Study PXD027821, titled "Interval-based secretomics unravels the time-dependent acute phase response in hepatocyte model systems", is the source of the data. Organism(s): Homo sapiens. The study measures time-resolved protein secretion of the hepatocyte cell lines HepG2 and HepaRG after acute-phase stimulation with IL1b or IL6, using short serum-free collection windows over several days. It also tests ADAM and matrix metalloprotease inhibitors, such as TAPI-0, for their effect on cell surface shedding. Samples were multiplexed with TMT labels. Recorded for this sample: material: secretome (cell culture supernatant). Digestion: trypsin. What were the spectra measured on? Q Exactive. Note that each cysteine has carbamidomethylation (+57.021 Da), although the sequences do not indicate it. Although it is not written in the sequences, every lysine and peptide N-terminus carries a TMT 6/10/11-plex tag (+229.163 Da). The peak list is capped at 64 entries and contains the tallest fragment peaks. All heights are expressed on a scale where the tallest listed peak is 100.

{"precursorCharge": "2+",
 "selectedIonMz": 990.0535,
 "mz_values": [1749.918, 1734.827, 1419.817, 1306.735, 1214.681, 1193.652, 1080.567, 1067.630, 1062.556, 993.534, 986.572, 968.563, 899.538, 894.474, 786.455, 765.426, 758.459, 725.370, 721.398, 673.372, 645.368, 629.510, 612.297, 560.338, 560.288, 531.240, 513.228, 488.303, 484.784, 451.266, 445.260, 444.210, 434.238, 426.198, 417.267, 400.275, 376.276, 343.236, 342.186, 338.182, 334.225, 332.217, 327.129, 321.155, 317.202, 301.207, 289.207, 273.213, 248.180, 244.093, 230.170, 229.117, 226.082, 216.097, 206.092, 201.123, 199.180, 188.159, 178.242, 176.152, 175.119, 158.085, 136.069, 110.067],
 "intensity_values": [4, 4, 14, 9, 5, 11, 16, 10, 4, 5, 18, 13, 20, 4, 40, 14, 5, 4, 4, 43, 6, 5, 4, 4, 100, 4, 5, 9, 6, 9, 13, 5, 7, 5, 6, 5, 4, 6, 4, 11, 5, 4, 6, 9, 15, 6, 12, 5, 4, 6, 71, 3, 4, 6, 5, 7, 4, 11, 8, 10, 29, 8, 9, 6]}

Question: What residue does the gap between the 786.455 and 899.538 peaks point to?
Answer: Subtraction gives 113.083, which matches the residue mass of leucine or isoleucine (L/I) (113.084).

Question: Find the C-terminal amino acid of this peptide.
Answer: R (arginine).

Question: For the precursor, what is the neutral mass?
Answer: By the relation M = (m/z − 1.00728) × 2, M is 1978.092 Da.

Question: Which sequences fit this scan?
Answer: SQDILLSVENTVIYR, confident

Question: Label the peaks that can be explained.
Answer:
y1 175.119
LS internal 201.123
NT internal 216.097
DI internal 229.117
tag ion 230.170
QD internal 244.093
a1 289.207
b1 317.202
y2-NH3 321.155
y2 338.182
a2 417.267
y3-NH3 434.238
VENT internal 444.210
b2 445.260
y3 451.266
b3 560.288
b4 673.372
a5 758.459
y6 765.426
b5 786.455
y7 894.474
b6 899.538
b7-H2O 968.563
b7 986.572
y8 993.534
y9-H2O 1062.556
b8-H2O 1067.630
y9 1080.567
y10 1193.652
b9 1214.681
y11 1306.735
y12 1419.817